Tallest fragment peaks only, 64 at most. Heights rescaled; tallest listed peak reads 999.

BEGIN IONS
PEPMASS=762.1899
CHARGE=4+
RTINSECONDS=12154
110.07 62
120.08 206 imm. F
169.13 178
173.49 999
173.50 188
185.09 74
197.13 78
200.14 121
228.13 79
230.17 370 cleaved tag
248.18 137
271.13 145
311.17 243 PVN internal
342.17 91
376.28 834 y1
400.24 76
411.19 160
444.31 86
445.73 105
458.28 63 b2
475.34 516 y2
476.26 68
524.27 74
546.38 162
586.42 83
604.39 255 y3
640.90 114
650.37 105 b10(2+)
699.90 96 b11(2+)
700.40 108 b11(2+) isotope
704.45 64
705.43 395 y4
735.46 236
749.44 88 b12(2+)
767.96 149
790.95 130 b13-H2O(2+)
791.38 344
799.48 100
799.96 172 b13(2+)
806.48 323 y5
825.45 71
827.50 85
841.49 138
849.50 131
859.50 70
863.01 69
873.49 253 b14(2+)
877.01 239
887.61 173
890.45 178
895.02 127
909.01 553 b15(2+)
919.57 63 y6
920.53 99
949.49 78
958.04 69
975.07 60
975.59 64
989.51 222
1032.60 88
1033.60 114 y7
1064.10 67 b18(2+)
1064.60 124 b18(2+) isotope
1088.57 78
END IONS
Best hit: (tmt)-VETGILRPGM(ox)VVTFAPVNITTEVK(tmt), probability 0.99
Precursor error: -1.5 ppm | Backbone bonds with an ion: 14 of 23 | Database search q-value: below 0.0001 | Observed mass: 3044.730 Da

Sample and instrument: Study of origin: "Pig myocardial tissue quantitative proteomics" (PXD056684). Taxonomy: Sus scrofa domesticus. Proteolysis: trypsin. Instrument used: Orbitrap Fusion. Fragmentation used: HCD.